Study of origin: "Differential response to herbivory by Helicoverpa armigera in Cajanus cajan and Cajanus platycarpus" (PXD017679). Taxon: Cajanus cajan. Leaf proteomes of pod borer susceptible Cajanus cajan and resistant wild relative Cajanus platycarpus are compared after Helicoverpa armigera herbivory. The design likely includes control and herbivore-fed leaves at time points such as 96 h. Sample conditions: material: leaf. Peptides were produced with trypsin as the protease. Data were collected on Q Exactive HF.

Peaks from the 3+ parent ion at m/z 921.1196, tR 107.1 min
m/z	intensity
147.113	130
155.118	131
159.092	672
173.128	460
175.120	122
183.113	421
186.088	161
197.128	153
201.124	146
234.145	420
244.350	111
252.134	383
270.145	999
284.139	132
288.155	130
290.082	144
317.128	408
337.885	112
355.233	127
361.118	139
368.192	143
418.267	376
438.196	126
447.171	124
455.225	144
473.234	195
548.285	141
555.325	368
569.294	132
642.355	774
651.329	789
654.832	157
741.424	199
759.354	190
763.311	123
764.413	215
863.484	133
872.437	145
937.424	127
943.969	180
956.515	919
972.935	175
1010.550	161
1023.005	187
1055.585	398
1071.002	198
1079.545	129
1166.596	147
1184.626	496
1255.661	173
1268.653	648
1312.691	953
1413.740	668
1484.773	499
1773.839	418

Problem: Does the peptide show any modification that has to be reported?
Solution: Modified: yes (carbamidomethylation on C11).

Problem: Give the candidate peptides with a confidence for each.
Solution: ISSINAMSALC(+57.02)EATGAEVSQVSHALSK [0.99]

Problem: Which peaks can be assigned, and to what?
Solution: 147.113 -> y1 | 234.145 -> y2 | 418.267 -> y4 | 555.325 -> y5 | 642.355 -> y6 | 741.424 -> y7 | 956.515 -> y9 | 1055.585 -> y10 | 1184.626 -> y11 | 1255.661 -> y12 | 1312.691 -> y13 | 1413.740 -> y14 | 1484.773 -> y15 | 1773.839 -> y17 | 943.969 -> y18²⁺ | 1023.005 -> y20²⁺ | 201.124 -> b2 | 288.155 -> b3 | 183.113 -> b2-H2O | 270.145 -> b3-H2O | 569.294 -> b6-NH3 | 173.128 -> a2 | 186.088 -> internal-NA | 290.082 -> internal-C(+57.02)E | 317.128 -> internal-NAM | 361.118 -> internal-C(+57.02)EA

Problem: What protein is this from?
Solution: UDP-glucose 6-dehydrogenase (KK1_001673, A0A151SL40), residues 142 to 168.

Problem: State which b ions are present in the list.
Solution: b2 and b3.